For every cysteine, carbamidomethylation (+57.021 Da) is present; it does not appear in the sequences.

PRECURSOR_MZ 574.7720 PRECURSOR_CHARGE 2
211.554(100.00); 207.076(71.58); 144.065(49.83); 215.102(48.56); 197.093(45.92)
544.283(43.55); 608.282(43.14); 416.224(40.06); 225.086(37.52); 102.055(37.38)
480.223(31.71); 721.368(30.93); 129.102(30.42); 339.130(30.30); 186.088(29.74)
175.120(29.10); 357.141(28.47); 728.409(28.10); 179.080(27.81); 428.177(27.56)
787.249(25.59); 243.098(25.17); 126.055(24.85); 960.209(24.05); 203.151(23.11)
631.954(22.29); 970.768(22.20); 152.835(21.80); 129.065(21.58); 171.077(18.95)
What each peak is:
* 175.120 = y1
* 480.223 = y4
* 608.282 = y5
* 721.368 = y6
* 243.098 = b2
* 357.141 = b3
* 428.177 = b4
* 416.224 = y4-CH4SO
* 544.283 = y5-CH4SO
* 728.409 = y7-CH4SO
* 225.086 = b2-H2O
* 339.130 = b3-H2O
* 144.065 = a1
* 215.102 = a2
* 102.055 = imm. E
Candidates, best first: {"[+42.0106]-EANALQGTM[+15.9949]R": "leaning"}
Neutral mass: 1147.529 Da

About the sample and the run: The specimen is from Cupriavidus necator H16. The peptides come from proteins digested with trypsin. Spectra were acquired on Q Exactive HF. Peaks come from MaxQuant's processed lists, in which most multiply charged fragments are given as 1+.